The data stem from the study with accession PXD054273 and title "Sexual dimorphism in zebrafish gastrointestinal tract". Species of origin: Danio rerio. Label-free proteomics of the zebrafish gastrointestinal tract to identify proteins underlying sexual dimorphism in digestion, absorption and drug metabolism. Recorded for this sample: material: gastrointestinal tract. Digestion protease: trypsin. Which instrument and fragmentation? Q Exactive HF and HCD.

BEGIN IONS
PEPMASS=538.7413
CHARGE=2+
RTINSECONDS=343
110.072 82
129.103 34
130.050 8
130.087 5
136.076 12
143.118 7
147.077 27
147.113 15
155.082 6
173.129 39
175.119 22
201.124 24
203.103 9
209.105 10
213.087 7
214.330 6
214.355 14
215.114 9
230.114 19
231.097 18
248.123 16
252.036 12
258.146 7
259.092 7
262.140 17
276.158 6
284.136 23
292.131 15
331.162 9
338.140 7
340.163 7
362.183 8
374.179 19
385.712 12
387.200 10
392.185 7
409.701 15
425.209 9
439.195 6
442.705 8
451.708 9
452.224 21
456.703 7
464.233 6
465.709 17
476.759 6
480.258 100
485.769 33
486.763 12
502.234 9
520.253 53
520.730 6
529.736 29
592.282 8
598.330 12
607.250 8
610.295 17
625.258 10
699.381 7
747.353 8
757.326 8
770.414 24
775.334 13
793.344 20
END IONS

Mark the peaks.
147.077 -> y1+ | 284.136 -> y2+ | 452.224 -> y4+ | 610.295 -> y6+ | 747.353 -> y7+ | 374.179 -> y7++ | 409.701 -> y8++ | 259.092 -> b2+ | 625.258 -> b6+ | 793.344 -> b8+ | 465.709 -> b9++ | 130.050 -> y1-NH3+ | 338.140 -> y3-NH3+ | 592.282 -> y6-H2O+ | 607.250 -> b6-H2O+ | 775.334 -> b8-H2O+ | 456.703 -> b9-H2O++ | 231.097 -> a2+ | 529.736 -> precursor-H2O++ | 110.072 -> imm H

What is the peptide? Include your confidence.
1. EEAHGTPAHQ: firm, 99%

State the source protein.
Fermitin family homolog 2 (fermt2, F1Q8X5), residues 409 to 418.